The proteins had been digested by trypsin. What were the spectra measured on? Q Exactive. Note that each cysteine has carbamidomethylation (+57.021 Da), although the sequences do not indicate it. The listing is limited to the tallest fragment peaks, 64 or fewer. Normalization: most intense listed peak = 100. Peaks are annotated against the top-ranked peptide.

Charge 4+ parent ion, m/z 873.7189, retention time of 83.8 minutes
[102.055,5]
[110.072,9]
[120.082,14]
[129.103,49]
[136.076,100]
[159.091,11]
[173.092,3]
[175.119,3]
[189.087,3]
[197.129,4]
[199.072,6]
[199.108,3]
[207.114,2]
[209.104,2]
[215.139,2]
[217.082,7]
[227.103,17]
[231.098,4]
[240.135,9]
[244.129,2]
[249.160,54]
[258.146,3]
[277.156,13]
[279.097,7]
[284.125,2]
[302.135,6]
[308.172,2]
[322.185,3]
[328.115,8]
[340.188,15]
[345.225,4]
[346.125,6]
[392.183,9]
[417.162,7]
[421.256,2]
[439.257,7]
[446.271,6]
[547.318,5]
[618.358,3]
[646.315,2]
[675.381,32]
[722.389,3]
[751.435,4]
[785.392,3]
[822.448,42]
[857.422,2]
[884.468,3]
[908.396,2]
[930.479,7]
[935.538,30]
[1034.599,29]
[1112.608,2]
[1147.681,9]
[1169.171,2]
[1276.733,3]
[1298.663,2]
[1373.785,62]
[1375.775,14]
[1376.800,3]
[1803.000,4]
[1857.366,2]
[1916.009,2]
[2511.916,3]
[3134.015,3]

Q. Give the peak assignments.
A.
175.12: y1
345.23: y3
446.27: y4
547.32: y5
618.36: y6
675.38: y7
822.45: y8
935.54: y9
1034.60: y10
1147.68: y11
1276.73: y12
1373.79: y13
751.44: y14²⁺
1803.00: y17
277.16: b2
392.18: b3
249.16: a2
173.09: internal-TA
189.09: internal-DT-CO
197.13: internal-IT-H2O
199.07: internal-DT-H2O
199.11: internal-PE-CO
209.10: internal-HA
215.14: internal-IT
217.08: internal-DT
227.10: internal-PE
231.10: internal-TE
240.14: internal-EK-H2O
258.15: internal-EK
279.10: internal-YD
284.13: internal-TEA-H2O
302.14: internal-TEA
308.17: internal-HAV
322.19: internal-ALH
328.12: internal-DTE-H2O
340.19: internal-PEI
346.13: internal-DTE
417.16: internal-DTEA
421.26: internal-LHAV
439.26: internal-PEIV
102.06: imm. E
110.07: imm. H
120.08: imm. F
136.08: imm. Y

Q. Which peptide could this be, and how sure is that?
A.
* LYDTEAYTQALHAVITAEKPEIVLFGATTLGR - 99%

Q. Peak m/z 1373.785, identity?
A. m/z 1373.785 is labelled y13, which refers to the last 13 residues (PEIVLFGATTLGR), charge 1+.